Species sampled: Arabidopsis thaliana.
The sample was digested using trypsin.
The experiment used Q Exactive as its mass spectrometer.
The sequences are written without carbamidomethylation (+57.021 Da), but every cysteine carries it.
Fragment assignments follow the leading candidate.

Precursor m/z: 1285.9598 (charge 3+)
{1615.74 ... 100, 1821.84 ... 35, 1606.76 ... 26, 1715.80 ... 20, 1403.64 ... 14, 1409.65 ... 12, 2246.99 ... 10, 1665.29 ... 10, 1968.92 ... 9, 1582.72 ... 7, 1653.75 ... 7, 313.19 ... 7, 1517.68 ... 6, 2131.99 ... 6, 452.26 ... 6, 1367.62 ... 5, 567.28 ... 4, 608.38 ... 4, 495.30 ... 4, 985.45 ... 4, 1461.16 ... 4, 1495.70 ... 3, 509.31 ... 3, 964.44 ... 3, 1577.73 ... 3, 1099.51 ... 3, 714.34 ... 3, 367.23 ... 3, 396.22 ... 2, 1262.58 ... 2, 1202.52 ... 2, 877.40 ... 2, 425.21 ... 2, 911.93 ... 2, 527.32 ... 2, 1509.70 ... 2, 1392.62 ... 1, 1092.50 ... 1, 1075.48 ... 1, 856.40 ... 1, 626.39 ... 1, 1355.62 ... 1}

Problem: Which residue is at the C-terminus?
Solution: Residue: lysine (K).

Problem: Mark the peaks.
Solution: 452.26 y4, 567.28 y5 +N(+0.98), 714.34 y6 +F, 877.40 y7 +Y, 964.44 y8 +S, 1092.50 y9 +Q, 1367.62 y11 +FQ, 1495.70 y12 +Q, 1582.72 y13 +S, 1653.75 y14 +A, 1821.84 y16 +PA, 1968.92 y17 +F, 2131.99 y18 +Y, 2246.99 y19 +D, 1403.64 y24++, 1517.68 y26++ +NN, 1615.74 y28++ +PV, 1665.29 y29++ +V, 1715.80 y30++ +T, 527.32 b5, 626.39 b6 +V, 1075.48 y9-NH3, 1606.76 y28-H2O++, 509.31 b5-H2O, 608.38 b6-H2O, 425.21 internal PVNN

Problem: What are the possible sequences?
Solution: {"LAQITVPVNNPGNYKDYFPAASQFQQSYFN(+0.98)GFTK": 0.98}

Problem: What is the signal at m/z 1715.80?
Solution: Ion y30++ is the peak at m/z 1715.80: the last 30 residues (TVPVNNPGNYKDYFPAASQFQQSYFNGFTK), charge 2+.

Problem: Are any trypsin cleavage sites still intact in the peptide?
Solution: Yes, 1: after K15.